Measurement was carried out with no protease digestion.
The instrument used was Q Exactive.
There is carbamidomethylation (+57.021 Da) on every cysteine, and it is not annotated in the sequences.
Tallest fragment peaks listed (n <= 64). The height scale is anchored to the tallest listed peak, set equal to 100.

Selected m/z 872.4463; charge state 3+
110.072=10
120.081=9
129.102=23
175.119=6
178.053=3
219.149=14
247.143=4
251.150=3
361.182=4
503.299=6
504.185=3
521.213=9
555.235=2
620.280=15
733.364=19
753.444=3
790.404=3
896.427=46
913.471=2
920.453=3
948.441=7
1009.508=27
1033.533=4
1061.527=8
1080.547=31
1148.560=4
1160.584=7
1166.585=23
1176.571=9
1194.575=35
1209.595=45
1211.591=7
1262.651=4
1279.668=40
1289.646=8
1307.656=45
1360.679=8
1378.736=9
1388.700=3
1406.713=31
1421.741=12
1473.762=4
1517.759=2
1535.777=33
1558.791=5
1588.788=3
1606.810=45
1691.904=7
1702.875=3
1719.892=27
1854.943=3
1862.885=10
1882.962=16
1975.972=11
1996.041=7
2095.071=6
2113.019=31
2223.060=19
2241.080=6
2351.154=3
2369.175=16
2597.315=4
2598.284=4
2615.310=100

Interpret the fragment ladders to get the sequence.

The precursor at m/z 872.4463 with charge 3+ has a neutral mass of 2614.317 Da.

With water plus a proton (19.018) as the starting point, the y ladder from the C-terminus reads:
y1 175.119: +156.101 = R
y ion 361.182: +186.063 = a gap consistent with W, or A + D, or E + G
y ion 521.213: +160.031 = C(+57.02)
y ion 620.280: +99.067 = V
y ion 733.364: +113.084 = L/I
y ion 896.427: +163.063 = Y
y ion 1009.508: +113.081 = L/I
y ion 1080.547: +71.039 = A
y ion 1209.595: +129.048 = E
y ion 1421.741: +212.146 = a gap consistent with L/I + V
y ion 1558.791: +137.050 = H
y ion 1862.885: +304.094 = an unresolved gap
y ion 1975.972: +113.087 = L/I
y ion 2113.019: +137.047 = H
y ion 2241.080: +128.061 = Q
y ion 2369.175: +128.095 = K
Beyond the last y ion, up to the whole peptide (MH+): 246.15 = a gap consistent with F + V

b series, N-terminal residue first, counted from a proton (1.007):
b2 247.143: +246.136 = a gap consistent with F + V
b4 503.299: +256.156 = a gap consistent with K + Q
b6 753.444: +250.145 = a gap consistent with H + L/I
b7 913.471: +160.027 = C(+57.02)
b ion 1194.575: +281.104 = an unresolved gap
b ion 1307.656: +113.081 = L/I
b ion 1406.713: +99.057 = V
b ion 1606.810: +200.097 = a gap consistent with A + E, or L/I + S, or T + V
b ion 1719.892: +113.082 = L/I
b ion 1882.962: +163.070 = Y
b ion 1996.041: +113.079 = L/I

Given the precursor mass, the b ion at 913.471 and the y ion at 1558.791 break bonds that are 144.07 apart: a gap consistent with G + S

Result: <246.136>KQHLC<144.07>HLVEALYLVC<186.063>R, incomplete where a mass is shown. Leu and Ile weigh the same, so both are written L.

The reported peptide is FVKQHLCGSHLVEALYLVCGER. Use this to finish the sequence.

246.136 = FV (calculated 246.137)
144.07 = GS (calculated 144.053)
186.063 = GE (calculated 186.064)
The whole peptide comes to 2614.315 Da, against 2614.317 measured.

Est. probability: 0.99
Marked peaks:
y1: 175.119
y3: 361.182
y4: 521.213
y5: 620.280
y6: 733.364
y7: 896.427
y8: 1009.508
y9: 1080.547
y10: 1209.595
y12: 1421.741
y13: 1558.791
y15: 1702.875
y16: 1862.885
y17: 1975.972
y18: 2113.019
y19: 2241.080
y20: 2369.175
b2: 247.143
b4: 503.299
b6: 753.444
b7: 913.471
b10: 1194.575
b11: 1307.656
b12: 1406.713
b13: 1535.777
b14: 1606.810
b15: 1719.892
b16: 1882.962
b17: 1996.041
y4-NH3: 504.185
y19-H2O: 2223.060
y20-H2O: 2351.154
b10-H2O: 1176.571
b11-H2O: 1289.646
b13-H2O: 1517.759
b14-H2O: 1588.788
a2: 219.149
a10: 1166.585
a11: 1279.668
a12: 1378.736
a15: 1691.904
p: 2615.310
internal HL: 251.150
immonium H: 110.072
immonium F: 120.081